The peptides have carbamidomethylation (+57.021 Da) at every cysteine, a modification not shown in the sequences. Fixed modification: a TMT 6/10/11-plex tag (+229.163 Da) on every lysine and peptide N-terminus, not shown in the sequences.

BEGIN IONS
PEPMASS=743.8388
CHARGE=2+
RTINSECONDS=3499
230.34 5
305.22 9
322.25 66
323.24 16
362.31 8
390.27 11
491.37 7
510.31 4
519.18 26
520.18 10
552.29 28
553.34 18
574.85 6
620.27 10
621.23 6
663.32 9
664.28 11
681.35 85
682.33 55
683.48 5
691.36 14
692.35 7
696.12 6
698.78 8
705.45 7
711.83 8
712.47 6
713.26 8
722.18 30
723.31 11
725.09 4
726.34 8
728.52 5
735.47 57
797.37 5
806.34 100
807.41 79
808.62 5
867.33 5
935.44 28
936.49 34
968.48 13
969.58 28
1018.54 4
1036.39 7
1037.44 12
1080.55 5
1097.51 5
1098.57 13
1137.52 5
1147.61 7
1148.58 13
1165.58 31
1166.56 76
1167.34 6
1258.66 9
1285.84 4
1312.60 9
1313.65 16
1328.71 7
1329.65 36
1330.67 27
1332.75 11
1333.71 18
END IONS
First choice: CETADETEFR
ID confidence: 99%
Other possibilities: none
Elemental formula: C58[13C]4H96N15[15N]O24S | Error: +1.5 ppm | Intensity explained: 44% | Backbone bonds with an ion: 9 of 9 | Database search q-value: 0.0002 | Source protein: Membrane protein (PAPYR_2496, A0ABQ8UPE7)
What each peak is: 322.25 y2 | 552.29 y4 | 681.35 y5 | 867.33 y7 | 968.48 y8 | 1097.51 y9 | 390.27 b1 | 519.18 b2 | 620.27 b3 | 691.36 b4 | 806.34 b5 | 935.44 b6 | 1036.39 b7 | 1165.58 b8 | 1312.60 b9 | 305.22 y2-NH3 | 664.28 y5-NH3 | 1080.55 y9-NH3 | 1018.54 b7-H2O | 1147.61 b8-H2O | 362.31 a1 | 491.37 a2 | 1137.52 a8 | 663.32 a4 or y5-H2O | 520.18 b2 13C | 692.35 b4 13C

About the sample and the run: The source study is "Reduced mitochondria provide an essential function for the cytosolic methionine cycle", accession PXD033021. The sample comes from Paratrimastix pyriformis. The sample: material: cells; tmt channels: differential centrifugation subcellular fractions (LOPIT). Protease used: trypsin. How were the spectra acquired? On Orbitrap Fusion, using CID. Fragment m/z values are accurate only to about 0.5.